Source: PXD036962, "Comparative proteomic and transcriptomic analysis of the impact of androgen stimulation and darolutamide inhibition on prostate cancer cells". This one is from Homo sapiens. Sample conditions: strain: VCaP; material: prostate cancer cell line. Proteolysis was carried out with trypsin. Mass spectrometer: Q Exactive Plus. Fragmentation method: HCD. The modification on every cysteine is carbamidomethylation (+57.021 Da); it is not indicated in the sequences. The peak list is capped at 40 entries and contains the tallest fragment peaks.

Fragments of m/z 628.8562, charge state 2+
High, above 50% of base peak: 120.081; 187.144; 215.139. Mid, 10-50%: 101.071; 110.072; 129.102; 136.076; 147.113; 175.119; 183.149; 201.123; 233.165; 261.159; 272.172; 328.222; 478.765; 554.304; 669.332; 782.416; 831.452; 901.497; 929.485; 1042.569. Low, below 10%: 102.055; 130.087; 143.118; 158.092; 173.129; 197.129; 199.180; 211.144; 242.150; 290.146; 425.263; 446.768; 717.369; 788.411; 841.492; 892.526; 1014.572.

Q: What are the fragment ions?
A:
y1	175.119
y3	425.263
y4	554.304
y5	669.332
y6	782.416
y7	929.485
y8	1042.569
b2	215.139
b3	328.222
y1-NH3	158.092
b2-H2O	197.129
a2	187.144
internal LF-CO	233.165
internal LF	261.159
imm. E	102.055
imm. H	110.072
imm. F	120.081

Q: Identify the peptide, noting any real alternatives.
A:
#1 TILFIDEIHR | secure

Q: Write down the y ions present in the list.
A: y1, y3, y4, y5, y6, y7 and y8.

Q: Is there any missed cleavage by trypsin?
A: None.